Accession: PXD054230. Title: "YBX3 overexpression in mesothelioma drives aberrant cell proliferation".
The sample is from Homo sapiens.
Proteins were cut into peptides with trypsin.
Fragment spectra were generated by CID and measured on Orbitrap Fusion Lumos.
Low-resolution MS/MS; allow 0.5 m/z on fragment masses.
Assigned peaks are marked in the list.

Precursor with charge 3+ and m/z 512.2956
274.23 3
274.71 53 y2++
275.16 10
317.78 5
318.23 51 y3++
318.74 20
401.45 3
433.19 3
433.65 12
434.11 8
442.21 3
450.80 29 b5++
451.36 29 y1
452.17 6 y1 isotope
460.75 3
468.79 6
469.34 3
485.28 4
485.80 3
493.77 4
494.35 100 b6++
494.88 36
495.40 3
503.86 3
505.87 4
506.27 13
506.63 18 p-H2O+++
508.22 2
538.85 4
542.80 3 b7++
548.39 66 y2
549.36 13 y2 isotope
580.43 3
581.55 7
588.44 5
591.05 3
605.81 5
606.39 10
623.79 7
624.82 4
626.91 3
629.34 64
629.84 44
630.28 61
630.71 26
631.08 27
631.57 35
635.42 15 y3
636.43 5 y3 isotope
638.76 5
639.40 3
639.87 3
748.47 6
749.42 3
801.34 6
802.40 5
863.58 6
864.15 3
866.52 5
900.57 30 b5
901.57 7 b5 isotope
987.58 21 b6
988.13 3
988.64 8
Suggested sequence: [+304.2071]-YFEGVSPK[+304.2071]
Estimated confidence: 98%
Mods: a TMTpro tag on the N-terminus and a TMTpro tag on K8
Molecular formula: C60[13C]14H113N11[15N]4O19
Precursor mass error: -2.5 ppm
Bonds covered: 3 of 7